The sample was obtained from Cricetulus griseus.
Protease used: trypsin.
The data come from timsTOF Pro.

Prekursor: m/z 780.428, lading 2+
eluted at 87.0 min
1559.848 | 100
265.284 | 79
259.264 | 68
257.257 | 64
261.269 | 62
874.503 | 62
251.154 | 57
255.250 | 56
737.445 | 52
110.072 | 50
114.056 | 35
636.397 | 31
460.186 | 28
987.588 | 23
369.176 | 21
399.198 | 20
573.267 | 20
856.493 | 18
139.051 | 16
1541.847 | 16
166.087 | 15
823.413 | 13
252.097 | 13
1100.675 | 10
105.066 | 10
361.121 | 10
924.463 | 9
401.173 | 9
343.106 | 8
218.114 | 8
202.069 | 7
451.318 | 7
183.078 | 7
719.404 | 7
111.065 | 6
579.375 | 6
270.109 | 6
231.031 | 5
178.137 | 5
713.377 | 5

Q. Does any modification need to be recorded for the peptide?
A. Yes, this peptide carries acetylation on the N-terminus, carbamidomethylation on C3 and a TMTpro tag on K11.

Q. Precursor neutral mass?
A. 1558.841 Da [(m/z − 1.00728) × 2].

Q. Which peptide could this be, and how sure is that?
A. (+42.01)-ASC(+57.02)VLLHTGQK(+304.21)
Est. probability: 99%

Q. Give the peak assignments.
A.
| m/z | ion |
|---|---|
| 451.318 | y1 |
| 579.375 | y2 |
| 636.397 | y3 |
| 737.445 | y4 |
| 874.503 | y5 |
| 987.588 | y6 |
| 1100.675 | y7 |
| 114.056 | b1 |
| 361.121 | b3 |
| 460.186 | b4 |
| 573.267 | b5 |
| 823.413 | b7 |
| 924.463 | b8 |
| 856.493 | y5-H2O |
| 183.078 | b2-H2O |
| 343.106 | b3-H2O |
| 1559.848 | precursor |
| 110.072 | Imm-H |

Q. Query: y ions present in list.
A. y1, y2, y3, y4, y5, y6 and y7.

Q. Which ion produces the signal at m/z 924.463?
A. At m/z 924.463: b8, corresponding to the first 8 residues (ASCVLLHT), charge 1+.

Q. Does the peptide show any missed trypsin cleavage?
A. It has none.

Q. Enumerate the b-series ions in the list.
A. b1, b3, b4, b5, b7 and b8.